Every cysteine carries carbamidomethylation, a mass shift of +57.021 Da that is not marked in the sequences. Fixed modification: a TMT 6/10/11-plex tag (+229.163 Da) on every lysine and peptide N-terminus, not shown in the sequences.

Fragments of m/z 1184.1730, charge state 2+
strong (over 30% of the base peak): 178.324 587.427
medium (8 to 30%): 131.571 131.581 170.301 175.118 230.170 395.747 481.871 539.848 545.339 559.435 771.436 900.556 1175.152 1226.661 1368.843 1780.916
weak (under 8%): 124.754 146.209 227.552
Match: KPSEIQQVNNPELGLSR
Confidence in the match: strong, 90%
Monoisotopic mass: 2366.3324 Da; Error: -0.4 ppm; Explained intensity: 50%; Bond coverage: 6 of 16; From protein: Palladin (PALLD, Q8WX93); Protein positions: 580-596; Organism: Homo sapiens; Measured neutral mass: 2366.331 Da; Stretches of unproven order: P2-E4, I5-Q6, Q7-N10, P11-E12, L13-S16
Matched peaks:
587.43 b(1)
230.17 intact tag
559.44 a(1)
1780.92 y(16)
900.56 b(4)
545.34 y(5)
771.44 y(7)
1226.66 y(11)
175.12 y(1)

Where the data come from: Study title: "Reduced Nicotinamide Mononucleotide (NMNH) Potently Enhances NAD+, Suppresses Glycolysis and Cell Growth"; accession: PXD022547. The sample comes from Homo sapiens. Digestion enzyme: trypsin. Tandem mass spectra were obtained on Orbitrap Fusion Lumos by means of HCD fragmentation.